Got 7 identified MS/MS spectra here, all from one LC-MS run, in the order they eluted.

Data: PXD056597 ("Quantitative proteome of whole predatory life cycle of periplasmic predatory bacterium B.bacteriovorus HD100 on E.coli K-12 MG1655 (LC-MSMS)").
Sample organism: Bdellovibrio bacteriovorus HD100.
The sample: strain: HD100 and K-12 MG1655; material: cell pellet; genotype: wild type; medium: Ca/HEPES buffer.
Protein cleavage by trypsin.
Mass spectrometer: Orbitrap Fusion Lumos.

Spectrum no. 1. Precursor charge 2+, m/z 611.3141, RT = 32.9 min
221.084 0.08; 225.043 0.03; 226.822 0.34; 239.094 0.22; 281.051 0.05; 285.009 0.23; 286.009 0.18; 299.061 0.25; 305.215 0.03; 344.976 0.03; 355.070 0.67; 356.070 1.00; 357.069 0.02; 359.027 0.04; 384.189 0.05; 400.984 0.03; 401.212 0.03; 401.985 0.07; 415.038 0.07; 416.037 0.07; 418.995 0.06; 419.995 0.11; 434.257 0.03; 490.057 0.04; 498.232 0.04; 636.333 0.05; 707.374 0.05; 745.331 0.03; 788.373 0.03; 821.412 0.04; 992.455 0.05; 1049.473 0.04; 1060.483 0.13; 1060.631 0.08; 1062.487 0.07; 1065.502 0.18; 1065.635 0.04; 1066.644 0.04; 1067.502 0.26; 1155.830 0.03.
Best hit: [TMTpro]-EMAANPER - fairly confident, 90%
Modifications: a TMTpro tag on the N-terminus
Protein: Uncharacterized protein (Bd0027, Q6MRP8)
Explained peaks:
221.084 0.08 "none"; 225.043 0.03 "none"; 226.822 0.34 "none"; 239.094 0.22 "none"; 281.051 0.05 "none"; 285.009 0.23 "none"; 286.009 0.18 "none"; 299.061 0.25 "none"; 305.215 0.03 "tag ion"; 344.976 0.03 "none"; 355.070 0.67 "none"; 356.070 1.00 "none"; 357.069 0.02 "none"; 359.027 0.04 "none"; 384.189 0.05 "y3-NH3"; 400.984 0.03 "none"; 401.212 0.03 "y3"; 401.985 0.07 "none"; 415.038 0.07 "none"; 416.037 0.07 "none"; 418.995 0.06 "none"; 419.995 0.11 "none"; 434.257 0.03 "b1"; 490.057 0.04 "none"; 498.232 0.04 "y4-NH3"; 636.333 0.05 "b3"; 707.374 0.05 "b4"; 745.331 0.03 "none"; 788.373 0.03 "y7"; 821.412 0.04 "b5"; 992.455 0.05 "none"; 1049.473 0.04 "none"; 1060.483 0.13 "none"; 1060.631 0.08 "none"; 1062.487 0.07 "none"; 1065.502 0.18 "none"; 1065.635 0.04 "none"; 1066.644 0.04 "none"; 1067.502 0.26 "none"; 1155.830 0.03 "none".

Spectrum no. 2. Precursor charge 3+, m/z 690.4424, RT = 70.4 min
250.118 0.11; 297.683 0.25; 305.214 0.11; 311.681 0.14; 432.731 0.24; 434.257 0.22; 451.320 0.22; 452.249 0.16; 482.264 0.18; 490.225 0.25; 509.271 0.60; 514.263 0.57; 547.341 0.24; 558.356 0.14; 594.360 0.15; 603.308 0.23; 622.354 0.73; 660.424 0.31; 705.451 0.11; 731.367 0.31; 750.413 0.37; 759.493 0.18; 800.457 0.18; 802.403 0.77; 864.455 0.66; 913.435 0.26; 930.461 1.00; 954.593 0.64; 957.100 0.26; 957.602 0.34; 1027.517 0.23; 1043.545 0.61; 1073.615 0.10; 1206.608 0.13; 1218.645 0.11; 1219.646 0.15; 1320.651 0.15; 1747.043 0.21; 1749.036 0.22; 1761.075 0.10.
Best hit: [TMTpro]-ELIVNEALK[TMTpro]K[TMTpro] - fairly confident, 90%
Modifications: a TMTpro tag on the N-terminus, a TMTpro tag on K9 and a TMTpro tag on K10
Protein: Lipoprotein (Bd2684, Q6MJT4)
Explained peaks:
250.118 0.11 "none"; 297.683 0.25 "none"; 305.214 0.11 "tag ion"; 311.681 0.14 "none"; 432.731 0.24 "none"; 434.257 0.22 "b1"; 451.320 0.22 "y1"; 452.249 0.16 "none"; 482.264 0.18 "none"; 490.225 0.25 "none"; 509.271 0.60 "none"; 514.263 0.57 "none"; 547.341 0.24 "b2"; 558.356 0.14 "none"; 594.360 0.15 "none"; 603.308 0.23 "none"; 622.354 0.73 "none"; 660.424 0.31 "b3"; 705.451 0.11 "y7²⁺"; 731.367 0.31 "none"; 750.413 0.37 "none"; 759.493 0.18 "b4"; 800.457 0.18 "none"; 802.403 0.77 "none"; 864.455 0.66 "none"; 913.435 0.26 "none"; 930.461 1.00 "none"; 954.593 0.64 "none"; 957.100 0.26 "none"; 957.602 0.34 "none"; 1027.517 0.23 "none"; 1043.545 0.61 "none"; 1073.615 0.10 "b7"; 1206.608 0.13 "none"; 1218.645 0.11 "none"; 1219.646 0.15 "none"; 1320.651 0.15 "none"; 1747.043 0.21 "none"; 1749.036 0.22 "none"; 1761.075 0.10 "none".
Further peaks fit a co-eluting peptide: [TMTpro]-M[Oxidation]GLQNYLQAQIREEG (3+), giving y4 490.225, b2 509.271, y5 603.308, b3 622.354, y6 731.367, b4 750.413, y7 802.403, b5 864.455, y8 930.461, b6 1027.517, y9 1043.545, y10 1206.608, y11 1320.651

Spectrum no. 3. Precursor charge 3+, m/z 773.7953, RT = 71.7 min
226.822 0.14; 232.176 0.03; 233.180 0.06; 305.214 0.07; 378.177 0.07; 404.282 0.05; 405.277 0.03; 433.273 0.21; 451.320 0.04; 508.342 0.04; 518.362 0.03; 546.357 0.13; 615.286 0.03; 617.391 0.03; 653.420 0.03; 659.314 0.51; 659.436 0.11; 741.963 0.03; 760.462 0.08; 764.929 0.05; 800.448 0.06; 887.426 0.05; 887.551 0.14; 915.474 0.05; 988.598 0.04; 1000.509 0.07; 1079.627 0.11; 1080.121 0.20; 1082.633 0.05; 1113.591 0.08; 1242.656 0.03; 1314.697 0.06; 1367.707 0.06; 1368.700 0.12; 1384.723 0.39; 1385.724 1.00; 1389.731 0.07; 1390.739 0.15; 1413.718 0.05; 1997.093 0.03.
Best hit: [TMTpro]-VNLEIK[TMTpro]VDYEGK[TMTpro] - fairly confident, 90%
Modifications: a TMTpro tag on the N-terminus, a TMTpro tag on K6 and a TMTpro tag on K12
Protein: Uncharacterized protein (Bd2227, Q6MKZ9)
Explained peaks:
226.822 0.14 "none"; 232.176 0.03 "none"; 233.180 0.06 "none"; 305.214 0.07 "tag ion"; 378.177 0.07 "none"; 404.282 0.05 "b1"; 405.277 0.03 "none"; 433.273 0.21 "none"; 451.320 0.04 "y1"; 508.342 0.04 "y2"; 518.362 0.03 "none"; 546.357 0.13 "none"; 615.286 0.03 "none"; 617.391 0.03 "none"; 653.420 0.03 "b6²⁺"; 659.314 0.51 "none"; 659.436 0.11 "none"; 741.963 0.03 "none"; 760.462 0.08 "none"; 764.929 0.05 "none"; 800.448 0.06 "y4"; 887.426 0.05 "none"; 887.551 0.14 "none"; 915.474 0.05 "y5"; 988.598 0.04 "none"; 1000.509 0.07 "none"; 1079.627 0.11 "none"; 1080.121 0.20 "none"; 1082.633 0.05 "none"; 1113.591 0.08 "none"; 1242.656 0.03 "none"; 1314.697 0.06 "none"; 1367.707 0.06 "none"; 1368.700 0.12 "none"; 1384.723 0.39 "none"; 1385.724 1.00 "none"; 1389.731 0.07 "none"; 1390.739 0.15 "none"; 1413.718 0.05 "none"; 1997.093 0.03 "none".
Further peaks fit a co-eluting peptide: [TMTpro]-QILLDTYYGR (2+), giving b2 546.357, y5 659.314, y7 887.426, b5 887.551, b6 988.598, y8 1000.509, y9 1113.591

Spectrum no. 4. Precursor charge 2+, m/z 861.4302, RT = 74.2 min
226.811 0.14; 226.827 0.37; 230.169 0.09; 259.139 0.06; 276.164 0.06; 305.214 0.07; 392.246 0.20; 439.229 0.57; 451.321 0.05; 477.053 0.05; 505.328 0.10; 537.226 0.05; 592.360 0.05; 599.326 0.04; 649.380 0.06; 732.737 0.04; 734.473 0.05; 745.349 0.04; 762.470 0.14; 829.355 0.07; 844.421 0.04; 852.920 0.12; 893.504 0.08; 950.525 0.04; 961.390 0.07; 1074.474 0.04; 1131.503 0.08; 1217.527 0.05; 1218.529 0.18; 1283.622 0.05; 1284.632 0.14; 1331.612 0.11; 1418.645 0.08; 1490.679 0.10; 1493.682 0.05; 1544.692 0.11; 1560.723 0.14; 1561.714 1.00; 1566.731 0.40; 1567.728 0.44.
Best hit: [TMTpro]-SISGLMGSMDYTR - confident, 99%
Modifications: a TMTpro tag on the N-terminus
Protein: Peptidyl-tRNA hydrolase (pth, Q6MJR3)
Explained peaks:
226.811 0.14 "none"; 226.827 0.37 "none"; 230.169 0.09 "none"; 259.139 0.06 "y2-NH3"; 276.164 0.06 "y2"; 305.214 0.07 "tag ion"; 392.246 0.20 "b1"; 439.229 0.57 "y3"; 451.321 0.05 "none"; 477.053 0.05 "none"; 505.328 0.10 "b2"; 537.226 0.05 "y4-NH3"; 592.360 0.05 "b3"; 599.326 0.04 "none"; 649.380 0.06 "b4"; 732.737 0.04 "none"; 734.473 0.05 "a5"; 745.349 0.04 "none"; 762.470 0.14 "b5"; 829.355 0.07 "y7"; 844.421 0.04 "none"; 852.920 0.12 "parent-NH3²⁺"; 893.504 0.08 "b6"; 950.525 0.04 "b7"; 961.390 0.07 "none"; 1074.474 0.04 "none"; 1131.503 0.08 "none"; 1217.527 0.05 "y11"; 1218.529 0.18 "none"; 1283.622 0.05 "b10"; 1284.632 0.14 "none"; 1331.612 0.11 "none"; 1418.645 0.08 "none"; 1490.679 0.10 "none"; 1493.682 0.05 "none"; 1544.692 0.11 "none"; 1560.723 0.14 "none"; 1561.714 1.00 "none"; 1566.731 0.40 "none"; 1567.728 0.44 "none".

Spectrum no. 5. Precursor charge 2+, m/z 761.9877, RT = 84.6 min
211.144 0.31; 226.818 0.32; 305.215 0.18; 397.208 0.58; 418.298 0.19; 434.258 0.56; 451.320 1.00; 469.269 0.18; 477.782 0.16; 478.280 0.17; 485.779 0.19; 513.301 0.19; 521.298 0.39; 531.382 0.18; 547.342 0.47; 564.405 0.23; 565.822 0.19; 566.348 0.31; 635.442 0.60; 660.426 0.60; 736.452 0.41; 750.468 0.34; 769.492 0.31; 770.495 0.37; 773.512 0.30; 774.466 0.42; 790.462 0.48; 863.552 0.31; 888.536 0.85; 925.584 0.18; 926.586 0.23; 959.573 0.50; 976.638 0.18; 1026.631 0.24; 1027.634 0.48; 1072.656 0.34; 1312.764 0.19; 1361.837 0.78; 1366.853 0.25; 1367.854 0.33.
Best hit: [TMTpro]-ELLLDAIK[TMTpro] - confident, 99%
Modifications: a TMTpro tag on the N-terminus and a TMTpro tag on K8
Protein: ABC transporter, ATP-binding protein (Bd1414, Q6MN48)
Explained peaks:
211.144 0.31 "none"; 226.818 0.32 "none"; 305.215 0.18 "tag ion"; 397.208 0.58 "none"; 418.298 0.19 "none"; 434.258 0.56 "b1"; 451.320 1.00 "y1"; 469.269 0.18 "none"; 477.782 0.16 "none"; 478.280 0.17 "none"; 485.779 0.19 "none"; 513.301 0.19 "none"; 521.298 0.39 "none"; 531.382 0.18 "none"; 547.342 0.47 "b2"; 564.405 0.23 "y2"; 565.822 0.19 "none"; 566.348 0.31 "none"; 635.442 0.60 "y3"; 660.426 0.60 "b3"; 736.452 0.41 "none"; 750.468 0.34 "y4"; 769.492 0.31 "none"; 770.495 0.37 "none"; 773.512 0.30 "b4"; 774.466 0.42 "none"; 790.462 0.48 "none"; 863.552 0.31 "y5"; 888.536 0.85 "b5"; 925.584 0.18 "none"; 926.586 0.23 "none"; 959.573 0.50 "b6"; 976.638 0.18 "y6"; 1026.631 0.24 "none"; 1027.634 0.48 "none"; 1072.656 0.34 "b7"; 1312.764 0.19 "none"; 1361.837 0.78 "none"; 1366.853 0.25 "none"; 1367.854 0.33 "none".

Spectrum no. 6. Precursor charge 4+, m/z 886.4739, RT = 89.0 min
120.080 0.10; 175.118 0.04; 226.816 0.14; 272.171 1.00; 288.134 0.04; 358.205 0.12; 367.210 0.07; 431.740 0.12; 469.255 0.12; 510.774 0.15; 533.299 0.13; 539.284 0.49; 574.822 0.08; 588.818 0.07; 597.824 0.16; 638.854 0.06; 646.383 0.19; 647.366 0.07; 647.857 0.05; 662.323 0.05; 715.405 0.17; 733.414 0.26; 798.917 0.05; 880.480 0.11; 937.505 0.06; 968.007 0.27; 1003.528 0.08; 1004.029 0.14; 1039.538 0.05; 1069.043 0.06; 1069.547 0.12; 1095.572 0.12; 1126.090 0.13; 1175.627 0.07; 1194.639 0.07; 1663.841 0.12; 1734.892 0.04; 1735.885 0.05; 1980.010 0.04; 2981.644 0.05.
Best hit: [TMTpro]-GGNLSFGTGVVIMAPLEGDITK[TMTpro]DFQDPR - fairly confident, 90%
Modifications: a TMTpro tag on the N-terminus and a TMTpro tag on K22
Protein: Uncharacterized protein (Bd2005, Q6MLK3)
Explained peaks:
120.080 0.10 "imm. F"; 175.118 0.04 "y1"; 226.816 0.14 "none"; 272.171 1.00 "y2"; 288.134 0.04 "none"; 358.205 0.12 "none"; 367.210 0.07 "none"; 431.740 0.12 "none"; 469.255 0.12 "none"; 510.774 0.15 "none"; 533.299 0.13 "b3"; 539.284 0.49 "none"; 574.822 0.08 "none"; 588.818 0.07 "none"; 597.824 0.16 "none"; 638.854 0.06 "none"; 646.383 0.19 "b4"; 647.366 0.07 "none"; 647.857 0.05 "none"; 662.323 0.05 "y5"; 715.405 0.17 "b5-H2O"; 733.414 0.26 "b5"; 798.917 0.05 "none"; 880.480 0.11 "b6"; 937.505 0.06 "b7"; 968.007 0.27 "y14²⁺"; 1003.528 0.08 "y15²⁺"; 1004.029 0.14 "y15²⁺+i"; 1039.538 0.05 "none"; 1069.043 0.06 "y16²⁺"; 1069.547 0.12 "y16²⁺+i"; 1095.572 0.12 "b9"; 1126.090 0.13 "none"; 1175.627 0.07 "none"; 1194.639 0.07 "b10"; 1663.841 0.12 "none"; 1734.892 0.04 "none"; 1735.885 0.05 "none"; 1980.010 0.04 "none"; 2981.644 0.05 "none".

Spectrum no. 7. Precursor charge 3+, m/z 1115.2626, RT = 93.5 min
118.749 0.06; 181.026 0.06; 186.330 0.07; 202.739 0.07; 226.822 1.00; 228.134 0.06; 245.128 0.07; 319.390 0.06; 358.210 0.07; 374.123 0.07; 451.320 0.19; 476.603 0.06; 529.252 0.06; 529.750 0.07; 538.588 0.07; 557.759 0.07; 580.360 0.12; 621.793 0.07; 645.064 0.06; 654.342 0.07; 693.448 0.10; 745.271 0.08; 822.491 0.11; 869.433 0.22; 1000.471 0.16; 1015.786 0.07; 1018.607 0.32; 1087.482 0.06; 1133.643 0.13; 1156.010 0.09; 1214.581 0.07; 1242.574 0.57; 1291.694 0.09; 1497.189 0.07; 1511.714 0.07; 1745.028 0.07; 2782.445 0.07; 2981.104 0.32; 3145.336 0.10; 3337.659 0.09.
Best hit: [TMTpro]-YDATGGMGGQPFILNIISADPVELEK[TMTpro] - fairly confident, 90%
Modifications: a TMTpro tag on the N-terminus and a TMTpro tag on K26
Protein: Efflux transporter (nolG, Q6MIU0)
Explained peaks:
118.749 0.06 "none"; 181.026 0.06 "none"; 186.330 0.07 "none"; 202.739 0.07 "none"; 226.822 1.00 "none"; 228.134 0.06 "internal LN"; 245.128 0.07 "internal PF"; 319.390 0.06 "none"; 358.210 0.07 "internal PFI"; 374.123 0.07 "none"; 451.320 0.19 "y1"; 476.603 0.06 "none"; 529.252 0.06 "none"; 529.750 0.07 "none"; 538.588 0.07 "none"; 557.759 0.07 "none"; 580.360 0.12 "y2"; 621.793 0.07 "none"; 645.064 0.06 "none"; 654.342 0.07 "b3"; 693.448 0.10 "y3"; 745.271 0.08 "none"; 822.491 0.11 "y4"; 869.433 0.22 "b6"; 1000.471 0.16 "b7"; 1015.786 0.07 "none"; 1018.607 0.32 "y6"; 1087.482 0.06 "none"; 1133.643 0.13 "y7"; 1156.010 0.09 "none"; 1214.581 0.07 "a10"; 1242.574 0.57 "b10"; 1291.694 0.09 "y9"; 1497.189 0.07 "none"; 1511.714 0.07 "none"; 1745.028 0.07 "none"; 2782.445 0.07 "none"; 2981.104 0.32 "none"; 3145.336 0.10 "none"; 3337.659 0.09 "none".